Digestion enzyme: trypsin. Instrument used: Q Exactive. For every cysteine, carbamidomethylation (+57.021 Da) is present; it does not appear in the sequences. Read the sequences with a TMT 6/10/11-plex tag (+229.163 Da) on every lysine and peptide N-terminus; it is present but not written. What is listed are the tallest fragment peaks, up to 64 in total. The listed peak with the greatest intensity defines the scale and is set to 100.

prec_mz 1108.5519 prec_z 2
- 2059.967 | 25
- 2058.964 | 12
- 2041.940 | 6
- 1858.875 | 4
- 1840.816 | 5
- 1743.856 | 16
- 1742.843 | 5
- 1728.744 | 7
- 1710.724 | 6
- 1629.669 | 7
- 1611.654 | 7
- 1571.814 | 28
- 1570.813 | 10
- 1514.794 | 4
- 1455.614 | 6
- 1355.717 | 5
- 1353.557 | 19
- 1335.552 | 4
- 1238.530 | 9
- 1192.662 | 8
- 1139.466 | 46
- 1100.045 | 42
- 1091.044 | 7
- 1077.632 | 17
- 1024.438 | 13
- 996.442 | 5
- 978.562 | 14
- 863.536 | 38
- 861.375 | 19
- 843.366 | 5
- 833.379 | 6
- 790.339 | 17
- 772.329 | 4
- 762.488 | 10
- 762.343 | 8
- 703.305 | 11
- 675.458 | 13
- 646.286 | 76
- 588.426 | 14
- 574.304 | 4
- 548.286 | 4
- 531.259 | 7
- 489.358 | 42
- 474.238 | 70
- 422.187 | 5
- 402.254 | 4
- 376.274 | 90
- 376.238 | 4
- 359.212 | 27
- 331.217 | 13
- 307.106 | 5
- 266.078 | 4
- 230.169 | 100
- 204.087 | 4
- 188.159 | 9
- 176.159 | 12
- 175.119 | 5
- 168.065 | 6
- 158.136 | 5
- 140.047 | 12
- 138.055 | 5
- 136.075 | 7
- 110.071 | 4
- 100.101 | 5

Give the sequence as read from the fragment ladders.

A neutral mass of 2215.089 Da follows from the precursor at m/z 1108.5519 with charge 2+.

The y-ion series, read from the C-terminus, with a start of 19.018 (water plus a proton):
y1 376.274: +357.256 = K(+229.16)
y2 489.358: +113.084 = L/I
y3 588.426: +99.068 = V
y4 675.458: +87.032 = S
y5 762.488: +87.030 = S
y6 863.536: +101.048 = T
y7 978.562: +115.026 = D
y8 1077.632: +99.070 = V
y9 1192.662: +115.030 = D
y10 1355.717: +163.055 = Y
y 1570.813: +215.096 = perhaps N + T, or Q + S (order unknown)
y 1742.843: +172.030 = perhaps D + G (order unknown)
From: last y ion; to: whole peptide (MH+); difference: 473.25 = perhaps M(+15.99) + P, after taking off the terminal +229.16 (order unknown)

Stepping through the b ions from the N-terminus, beginning from a proton (1.007):
b1 359.212: +358.205 = E with the terminal +229.16
b2 474.238: +115.026 = D
b3 531.259: +57.021 = G
b4 646.286: +115.027 = D
b5 703.305: +57.019 = G
b6 790.339: +87.034 = S
b7 861.375: +71.036 = A
b8 1024.438: +163.063 = Y
b9 1139.466: +115.028 = D
b10 1238.530: +99.064 = V
b11 1353.557: +115.027 = D
b 1840.816: +487.259 = a stretch that the mass alone does not identify
Subtract the last b ion from the whole peptide (MH+, less water): 357.27 = K(+229.16)

Record: peptide EDGDGSAYDVDTSSVIK, matched; mass 2215.090 Da, calculated. The mass differences alone cannot distinguish L from I.

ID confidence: secure
Fragment annotation:
cleaved tag 230.169
y1 376.274
b4 646.286
b2 474.238
b9 1139.466
y2 489.358
parent-NH3(2+) 1100.045
y6 863.536
b1 359.212
b11 1353.557
b7 861.375
y8 1077.632
b6 790.339
y3 588.426
y7 978.562
y4 675.458
a1 331.217
b8 1024.438
b5 703.305
y13 1570.813
y5 762.488
b10 1238.530
a6 762.343
y9 1192.662
b3 531.259
imm. Y 136.075
a7 833.379
b16 1840.816
y15 1742.843
y10 1355.717
a8 996.442
b7-H2O 843.366
b6-H2O 772.329
b11-H2O 1335.552